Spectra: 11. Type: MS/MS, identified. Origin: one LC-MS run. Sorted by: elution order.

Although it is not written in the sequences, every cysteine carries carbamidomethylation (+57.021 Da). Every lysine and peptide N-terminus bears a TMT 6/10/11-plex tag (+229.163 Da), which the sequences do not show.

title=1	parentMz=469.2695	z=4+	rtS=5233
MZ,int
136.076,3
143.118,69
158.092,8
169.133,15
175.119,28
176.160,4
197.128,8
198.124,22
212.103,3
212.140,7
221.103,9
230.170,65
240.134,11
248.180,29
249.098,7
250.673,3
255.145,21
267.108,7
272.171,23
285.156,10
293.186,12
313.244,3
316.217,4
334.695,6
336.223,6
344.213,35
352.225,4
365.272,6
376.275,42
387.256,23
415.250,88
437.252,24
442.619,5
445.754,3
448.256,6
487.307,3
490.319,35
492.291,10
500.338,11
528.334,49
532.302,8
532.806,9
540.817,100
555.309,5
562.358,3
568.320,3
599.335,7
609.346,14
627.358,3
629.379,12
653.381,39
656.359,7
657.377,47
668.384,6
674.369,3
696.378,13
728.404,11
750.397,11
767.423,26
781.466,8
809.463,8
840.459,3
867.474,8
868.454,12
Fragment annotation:
mz,ion
175.119,y1 +R
272.171,y2 +P
627.358,y5 +NQI
728.404,y6 +T
492.291,y8(2+) +VR
540.817,y9(2+) +P
609.346,y10(2+) +H
344.213,b1 +N
415.250,b2 +A
528.334,b3 +I
657.377,b4 +E
158.092,y1-NH3
255.145,y2-NH3
867.474,y7-NH3
532.302,y9-NH3(2+)
316.217,a1
387.256,a2
500.338,a3
629.379,a4
169.133,int(PV-CO)
197.128,int(PV)
249.098,int(EH-H2O)
267.108,int(EH)
568.320,int(PVRTN)
696.378,int(PVRTNQ)
230.170,cleaved tag
532.806,y9-NH3(2+)+i
Peptide call: NAIEHPVRTNQIPR
Posterior probability: 0.99
Formula: C78[13C]4H137N26[15N]O23; Matched intensity: 58%; Bond coverage: 10 of 13

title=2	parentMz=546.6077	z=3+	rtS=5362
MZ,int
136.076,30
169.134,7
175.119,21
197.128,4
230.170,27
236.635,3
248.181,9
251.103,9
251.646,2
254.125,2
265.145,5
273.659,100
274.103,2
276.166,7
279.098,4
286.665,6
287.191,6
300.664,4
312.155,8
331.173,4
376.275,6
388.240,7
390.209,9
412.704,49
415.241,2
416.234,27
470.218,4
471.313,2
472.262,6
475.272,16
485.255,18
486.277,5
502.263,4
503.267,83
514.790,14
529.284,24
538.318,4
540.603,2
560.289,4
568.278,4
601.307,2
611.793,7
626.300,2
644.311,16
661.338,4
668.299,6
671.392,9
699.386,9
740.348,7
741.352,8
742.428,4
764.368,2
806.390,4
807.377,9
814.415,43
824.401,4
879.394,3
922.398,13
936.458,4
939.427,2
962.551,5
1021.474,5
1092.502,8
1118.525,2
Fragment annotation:
mz,ion
175.119,y1 +R
276.166,y2 +T
273.659,y5(2+) +GGR
661.338,y6 +D
331.173,y6(2+)
824.401,y7 +Y
412.704,y7(2+)
939.427,y8 +D
470.218,y8(2+)
568.278,y10(2+) +PV
611.793,y11(2+) +S
287.191,b1 +G
416.234,b2 +E
503.267,b3 +S
699.386,b5 +PV
814.415,b6 +D
1092.502,b8 +YD
415.241,y3-NH3
472.262,y4-NH3
236.635,y4-NH3(2+)
529.284,y5-NH3
265.145,y5-NH3(2+)
644.311,y6-NH3
806.390,y7-H2O
807.377,y7-NH3
922.398,y8-NH3
1021.474,y9-NH3
1118.525,y10-NH3
485.255,b3-H2O
388.240,a2
475.272,a3
671.392,a5
540.603,p-H2O(3+)
169.134,int(PV-CO)
197.128,int(PV)
251.103,int(DY-CO)
279.098,int(DY)
312.155,int(PVD)
136.076,immonium Y
230.170,cleaved tag
Peptide call: GESPVDYDGGRTR
Posterior probability: 0.99
Formula: C65[13C]4H109N20[15N]O25; Matched intensity: 84%; Bond coverage: 9 of 12

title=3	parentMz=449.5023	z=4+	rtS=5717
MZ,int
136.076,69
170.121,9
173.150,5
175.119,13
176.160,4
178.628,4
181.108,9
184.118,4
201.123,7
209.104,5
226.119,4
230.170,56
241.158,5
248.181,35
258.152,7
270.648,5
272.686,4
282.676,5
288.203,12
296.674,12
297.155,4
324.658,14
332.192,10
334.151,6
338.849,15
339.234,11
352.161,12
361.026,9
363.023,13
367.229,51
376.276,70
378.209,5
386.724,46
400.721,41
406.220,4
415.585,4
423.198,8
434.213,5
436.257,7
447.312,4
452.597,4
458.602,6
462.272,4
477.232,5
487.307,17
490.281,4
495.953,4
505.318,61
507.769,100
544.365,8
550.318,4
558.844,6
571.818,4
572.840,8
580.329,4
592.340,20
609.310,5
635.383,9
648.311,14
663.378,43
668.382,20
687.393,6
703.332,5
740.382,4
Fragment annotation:
mz,ion
376.276,y1 +K
505.318,y2 +E
668.382,y3 +Y
378.209,y7(3+)
367.229,b1 +H
184.118,b1(2+)
592.340,b3 +PQ
296.674,b3(2+)
663.378,b4 +A
332.192,b4(2+)
400.721,b5(2+) +H
507.769,b7(2+) +VD
338.849,b7(3+)
487.307,y2-H2O
339.234,a1
635.383,a4
181.108,int(AH-CO)
209.104,int(AH)
226.119,int(PQ)
297.155,int(PQA)
352.161,int(HVD)
423.198,int(AHVD)
434.213,int(PQAH)
648.311,int(PQAHVD)
136.076,immonium Y
230.170,cleaved tag
Peptide call: HPQAHVDIYEK
Posterior probability: 0.99
Formula: C76[13C]8H129N19[15N]2O22; Matched intensity: 69%; Bond coverage: 8 of 10

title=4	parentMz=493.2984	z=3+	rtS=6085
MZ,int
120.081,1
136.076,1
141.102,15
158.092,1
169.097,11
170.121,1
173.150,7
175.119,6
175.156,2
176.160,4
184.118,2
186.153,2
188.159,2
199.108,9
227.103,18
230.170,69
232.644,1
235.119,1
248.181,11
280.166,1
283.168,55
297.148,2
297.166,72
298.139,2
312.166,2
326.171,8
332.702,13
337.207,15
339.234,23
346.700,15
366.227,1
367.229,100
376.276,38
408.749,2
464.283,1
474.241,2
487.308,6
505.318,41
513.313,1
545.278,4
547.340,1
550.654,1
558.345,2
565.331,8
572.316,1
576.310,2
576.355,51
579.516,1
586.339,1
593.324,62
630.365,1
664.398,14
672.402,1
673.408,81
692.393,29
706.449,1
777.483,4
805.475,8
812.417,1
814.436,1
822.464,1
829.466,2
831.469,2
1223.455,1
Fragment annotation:
mz,ion
376.276,y1 +K
505.318,y2 +E
576.355,y3 +A
673.408,y4 +P
337.207,y4(2+)
367.229,b1 +H
184.118,b1(2+)
464.283,b2 +P
232.644,b2(2+)
593.324,b3 +E
297.166,b3(2+)
692.393,b4 +V
346.700,b4(2+)
805.475,b5 +L
487.308,y2-H2O
558.345,y3-H2O
280.166,y3-NH3(2+)
339.234,a1
565.331,a3
664.398,a4
777.483,a5
141.102,int(PA-CO)
169.097,int(PA)
199.108,int(PE-CO)
227.103,int(PE)
298.139,int(PAE)
326.171,int(PEV)
230.170,cleaved tag
Peptide call: HPEVLPAEK
Posterior probability: 0.99
Formula: C62[13C]8H114N14[15N]2O18; Matched intensity: 83%; Bond coverage: 8 of 8

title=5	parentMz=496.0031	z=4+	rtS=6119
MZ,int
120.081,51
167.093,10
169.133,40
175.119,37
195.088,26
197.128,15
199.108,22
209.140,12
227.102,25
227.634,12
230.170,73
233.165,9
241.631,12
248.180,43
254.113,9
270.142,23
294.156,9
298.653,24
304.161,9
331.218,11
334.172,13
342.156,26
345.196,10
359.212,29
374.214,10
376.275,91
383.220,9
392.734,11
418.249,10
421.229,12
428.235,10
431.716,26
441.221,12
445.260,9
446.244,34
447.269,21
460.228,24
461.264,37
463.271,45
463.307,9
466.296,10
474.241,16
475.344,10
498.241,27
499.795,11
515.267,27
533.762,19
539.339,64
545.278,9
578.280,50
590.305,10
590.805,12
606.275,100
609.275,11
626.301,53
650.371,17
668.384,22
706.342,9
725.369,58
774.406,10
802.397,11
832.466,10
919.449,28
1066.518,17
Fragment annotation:
mz,ion
175.119,y1 +R
304.161,y2 +E
441.221,y3 +H
498.241,y4 +G
626.301,y5 +Q
725.369,y6 +V
431.716,y7(2+) +H
919.449,y8 +G
460.228,y8(2+)
1066.518,y9 +F
533.762,y9(2+)
590.305,y10(2+) +I
359.212,b1 +E
446.244,b2 +S
606.275,b3 +C
802.397,b5 +PV
609.275,y5-NH3
428.235,b2-H2O
331.218,a1
418.249,a2
578.280,a3
774.406,a5
167.093,int(GH-CO)
169.133,int(PV-CO)
195.088,int(GH)
197.128,int(PV)
294.156,int(GHV)
342.156,int(FGH)
120.081,immonium F
230.170,cleaved tag
590.805,y10(2+)+i
Peptide call: ESCPVIFGHVQGHER
Posterior probability: 0.99
Formula: C83[13C]4H134N25[15N]O25S; Matched intensity: 56%; Bond coverage: 13 of 14

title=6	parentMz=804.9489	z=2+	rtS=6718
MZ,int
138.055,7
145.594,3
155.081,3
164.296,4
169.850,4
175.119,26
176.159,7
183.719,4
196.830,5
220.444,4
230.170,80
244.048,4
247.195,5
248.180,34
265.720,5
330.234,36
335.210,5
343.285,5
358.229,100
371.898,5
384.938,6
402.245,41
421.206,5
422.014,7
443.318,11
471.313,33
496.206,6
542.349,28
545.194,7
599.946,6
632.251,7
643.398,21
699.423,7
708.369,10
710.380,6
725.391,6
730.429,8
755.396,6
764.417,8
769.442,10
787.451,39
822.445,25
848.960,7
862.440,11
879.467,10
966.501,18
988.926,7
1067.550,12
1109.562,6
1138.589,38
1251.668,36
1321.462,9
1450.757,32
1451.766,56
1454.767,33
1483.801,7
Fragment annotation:
mz,ion
175.119,y1 +R
402.245,y4 +GGL
725.391,y7 +PPE
822.445,y8 +P
879.467,y9 +G
966.501,y10 +S
1067.550,y11 +T
1138.589,y12 +A
1251.668,y13 +I
358.229,b1 +Q
471.313,b2 +I
542.349,b3 +A
643.398,b4 +T
730.429,b5 +S
787.451,b6 +G
708.369,y7-NH3
862.440,y9-NH3
769.442,b6-H2O
330.234,a1
443.318,a2
155.081,int(GP)
421.206,int(PPPE)
230.170,cleaved tag
Peptide call: QIATSGPPPEGGLR
Posterior probability: 0.99
Formula: C67[13C]4H118N19[15N]O22; Matched intensity: 65%; Bond coverage: 9 of 13

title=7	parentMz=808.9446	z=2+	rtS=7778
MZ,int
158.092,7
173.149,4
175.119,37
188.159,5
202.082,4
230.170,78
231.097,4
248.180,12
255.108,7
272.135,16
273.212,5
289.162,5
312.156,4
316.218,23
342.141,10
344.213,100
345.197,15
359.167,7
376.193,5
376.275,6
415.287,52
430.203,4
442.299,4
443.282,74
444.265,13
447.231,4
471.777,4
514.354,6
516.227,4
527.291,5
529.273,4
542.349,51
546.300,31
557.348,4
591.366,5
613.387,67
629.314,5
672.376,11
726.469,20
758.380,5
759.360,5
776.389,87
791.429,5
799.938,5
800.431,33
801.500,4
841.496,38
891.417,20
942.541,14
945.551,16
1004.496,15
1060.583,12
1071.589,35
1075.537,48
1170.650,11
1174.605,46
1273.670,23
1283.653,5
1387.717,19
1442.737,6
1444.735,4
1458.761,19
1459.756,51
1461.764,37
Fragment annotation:
mz,ion
175.119,y1 +R
289.162,y2 +N
376.193,y3 +S
447.231,y4 +A
546.300,y5 +V
776.389,y7 +TE
891.417,y8 +D
1004.496,y9 +L
1075.537,y10 +A
1174.605,y11 +V
1273.670,y12 +V
344.213,b1 +N
443.282,b2 +V
542.349,b3 +V
613.387,b4 +A
726.469,b5 +L
841.496,b6 +D
942.541,b7 +T
1071.589,b8 +E
1170.650,b9 +V
158.092,y1-NH3
272.135,y2-NH3
359.167,y3-NH3
430.203,y4-NH3
529.273,y5-NH3
758.380,y7-H2O
759.360,y7-NH3
316.218,a1
415.287,a2
514.354,a3
799.938,p-H2O(2+)
800.431,p-NH3(2+)
202.082,int(SN)
231.097,int(TE)
230.170,cleaved tag
Peptide call: NVVALDTEVASNR
Posterior probability: 0.99
Formula: C65[13C]4H118N19[15N]O24; Matched intensity: 77%; Bond coverage: 12 of 12

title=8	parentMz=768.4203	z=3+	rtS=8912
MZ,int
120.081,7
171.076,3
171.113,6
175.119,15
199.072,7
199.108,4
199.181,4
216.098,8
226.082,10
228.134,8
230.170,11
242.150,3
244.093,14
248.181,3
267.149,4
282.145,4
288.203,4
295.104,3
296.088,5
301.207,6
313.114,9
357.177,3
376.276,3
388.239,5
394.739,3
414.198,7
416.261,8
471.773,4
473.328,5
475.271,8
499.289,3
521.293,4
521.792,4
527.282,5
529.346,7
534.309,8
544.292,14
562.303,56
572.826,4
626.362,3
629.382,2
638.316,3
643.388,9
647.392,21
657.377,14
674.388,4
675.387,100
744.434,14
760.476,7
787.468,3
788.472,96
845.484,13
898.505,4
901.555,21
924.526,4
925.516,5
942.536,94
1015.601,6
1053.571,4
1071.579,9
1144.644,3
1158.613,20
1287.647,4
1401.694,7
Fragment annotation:
mz,ion
175.119,y1 +R
288.203,y2 +I
416.261,y3 +Q
529.346,y4 +I
643.388,y5 +N
744.434,y6 +T
845.484,y7 +T
942.536,y8 +P
471.773,y8(2+)
1071.579,y9 +E
1158.613,y10 +S
1287.647,y11 +E
301.207,b1 +A
388.239,b2 +S
475.271,b3 +S
562.303,b4 +S
675.387,b5 +I
788.472,b6 +L
901.555,b7 +I
626.362,y5-NH3
924.526,y8-H2O
925.516,y8-NH3
1053.571,y9-H2O
544.292,b4-H2O
657.377,b5-H2O
534.309,a4
647.392,a5
760.476,a6
171.113,int(PT-CO)
199.108,int(PT)
216.098,int(TN)
228.134,int(NI)
242.150,int(IQ)
414.198,int(PTTN)
527.282,int(PTTNI)
230.170,cleaved tag
Peptide call: ASSSILIDESEPTTNIQIR
Posterior probability: 0.90
Formula: C95[13C]4H168N25[15N]O36; Matched intensity: 82%; Bond coverage: 18 of 18

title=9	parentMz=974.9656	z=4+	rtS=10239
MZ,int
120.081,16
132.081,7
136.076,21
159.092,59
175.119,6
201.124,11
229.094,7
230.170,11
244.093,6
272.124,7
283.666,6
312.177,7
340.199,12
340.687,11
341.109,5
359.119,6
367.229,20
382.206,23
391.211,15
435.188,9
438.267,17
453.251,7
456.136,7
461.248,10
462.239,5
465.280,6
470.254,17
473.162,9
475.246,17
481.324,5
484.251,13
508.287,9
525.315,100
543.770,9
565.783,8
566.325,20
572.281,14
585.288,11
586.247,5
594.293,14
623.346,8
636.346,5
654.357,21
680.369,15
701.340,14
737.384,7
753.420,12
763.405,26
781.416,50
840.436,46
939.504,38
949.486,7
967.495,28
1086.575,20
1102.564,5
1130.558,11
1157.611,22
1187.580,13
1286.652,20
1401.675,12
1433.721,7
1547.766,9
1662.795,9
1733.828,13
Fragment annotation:
mz,ion
175.119,y1 +R
367.229,b1 +H
438.267,b2 +A
566.325,b3 +Q
283.666,b3(2+)
623.346,b4 +G
312.177,b4(2+)
680.369,b5 +G
340.687,b5(2+)
781.416,b6 +T
391.211,b6(2+)
967.495,b7 +W
484.251,b7(2+)
1130.558,b8 +Y
565.783,b8(2+)
1187.580,b9 +G
594.293,b9(2+)
1286.652,b10 +V
1401.675,b11 +D
701.340,b11(2+)
525.315,y5-CH4SO
572.281,y5-NH3
654.357,y6-CH4SO
840.436,y7-CH4SO
1086.575,y9-CH4SO
1157.611,y10-CH4SO
1433.721,y12-CH4SO
1547.766,y13-CH4SO
1662.795,y14-CH4SO
1733.828,y15-CH4SO
763.405,b6-H2O
382.206,b6-H2O(2+)
949.486,b7-H2O
475.246,b7-H2O(2+)
585.288,b9-H2O(2+)
753.420,a6
939.504,a7
1102.564,a8
229.094,int(NN)
244.093,int(NE)
272.124,int(GVD)
341.109,int(NED-H2O)
359.119,int(NED)
435.188,int(YGVD)
473.162,int(NNED)
120.081,immonium F
136.076,immonium Y
159.092,immonium W
230.170,cleaved tag
Peptide call: HAQGGTWYGVDINNEDIADNFEAFVWEPAM[Oxidation]VR
Posterior probability: 0.90
Formula: C172[13C]4H251N44[15N]O54S; Matched intensity: 88%; Bond coverage: 12 of 31

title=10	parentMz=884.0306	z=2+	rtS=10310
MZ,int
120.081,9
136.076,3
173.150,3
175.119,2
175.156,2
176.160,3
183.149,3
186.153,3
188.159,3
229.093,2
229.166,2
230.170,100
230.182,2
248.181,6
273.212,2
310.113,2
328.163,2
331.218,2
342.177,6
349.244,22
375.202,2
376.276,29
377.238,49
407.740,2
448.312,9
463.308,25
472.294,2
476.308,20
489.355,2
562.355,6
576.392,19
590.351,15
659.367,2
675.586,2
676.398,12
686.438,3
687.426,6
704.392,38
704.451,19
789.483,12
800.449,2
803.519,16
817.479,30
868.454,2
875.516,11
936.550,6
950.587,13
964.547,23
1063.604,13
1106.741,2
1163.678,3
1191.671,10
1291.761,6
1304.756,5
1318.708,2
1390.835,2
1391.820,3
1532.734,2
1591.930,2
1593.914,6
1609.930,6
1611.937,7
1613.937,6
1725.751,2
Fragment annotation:
mz,ion
376.276,y1 +K
463.308,y2 +S
576.392,y3 +L
704.451,y4 +Q
803.519,y5 +V
950.587,y6 +F
1291.761,y9 +NNL
1390.835,y10 +V
377.238,b1 +F
476.308,b2 +V
590.351,b3 +N
704.392,b4 +N
817.479,b5 +L
964.547,b6 +F
1063.604,b7 +V
1191.671,b8 +Q
1304.756,b9 +L
686.438,y4-H2O
687.426,y4-NH3
800.449,b5-NH3
349.244,a1
448.312,a2
562.355,a3
676.398,a4
789.483,a5
936.550,a6
1163.678,a8
875.516,p-NH3(2+)
229.093,int(NN)
328.163,int(VNN)
342.177,int(NNL)
375.202,int(NLF)
120.081,immonium F
230.170,cleaved tag
Peptide call: FVNNLFVQLSK
Posterior probability: 0.99
Formula: C78[13C]8H137N17[15N]2O20; Matched intensity: 86%; Bond coverage: 10 of 10

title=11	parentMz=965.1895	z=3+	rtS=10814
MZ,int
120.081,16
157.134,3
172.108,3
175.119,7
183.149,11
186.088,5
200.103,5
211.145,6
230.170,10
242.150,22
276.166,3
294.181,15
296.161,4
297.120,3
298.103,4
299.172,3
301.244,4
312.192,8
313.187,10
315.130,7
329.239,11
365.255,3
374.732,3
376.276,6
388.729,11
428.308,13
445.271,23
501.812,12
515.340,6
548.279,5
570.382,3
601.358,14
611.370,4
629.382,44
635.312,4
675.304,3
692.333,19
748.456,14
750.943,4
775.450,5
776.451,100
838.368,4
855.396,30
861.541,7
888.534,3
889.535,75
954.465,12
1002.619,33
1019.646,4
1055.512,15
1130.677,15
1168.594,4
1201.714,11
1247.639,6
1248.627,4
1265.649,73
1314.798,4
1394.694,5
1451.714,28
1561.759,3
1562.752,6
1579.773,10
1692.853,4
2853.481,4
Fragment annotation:
mz,ion
175.119,y1 +R
276.166,y2 +T
548.279,y5 +GSQ
635.312,y6 +S
692.333,y7 +G
855.396,y8 +Y
954.465,y9 +V
1055.512,y10 +T
1168.594,y11 +L
1265.649,y12 +P
1394.694,y13 +E
1451.714,y14 +G
1579.773,y15 +Q
1692.853,y16 +L
329.239,b1 +V
428.308,b2 +V
515.340,b3 +S
629.382,b4 +N
776.451,b5 +F
889.535,b6 +I
1002.619,b7 +L
1130.677,b8 +Q
1201.714,b9 +A
1314.798,b10 +L
675.304,y7-NH3
838.368,y8-NH3
1247.639,y12-H2O
1248.627,y12-NH3
1561.759,y15-H2O
1562.752,y15-NH3
611.370,b4-H2O
301.244,a1
748.456,a5
861.541,a6
172.108,int(QA-CO)
183.149,int(PL-CO)
186.088,int(QG)
200.103,int(QA)
211.145,int(PL)
242.150,int(LQ)
294.181,int(PLT-H2O)
297.120,int(QGE-H2O)
299.172,int(LQG)
312.192,int(PLT)
313.187,int(LQA)
315.130,int(QGE)
120.081,immonium F
230.170,cleaved tag
Peptide call: VVSNFILQALQGEPLTVYGSGSQTR
Posterior probability: 0.99
Formula: C126[13C]4H210N33[15N]O40; Matched intensity: 87%; Bond coverage: 22 of 24

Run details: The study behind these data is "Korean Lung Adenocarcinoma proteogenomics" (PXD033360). Taxonomy: Homo sapiens. Recorded for this sample: material: lung tissue; clinical group: never-smoker lung adenocarcinoma without EGFR or ALK alteration; extract: tryptic peptides, high-pH reversed-phase fraction, global proteome; fraction: 9. Proteins were digested with trypsin. Spectra were recorded on Q Exactive using HCD fragmentation.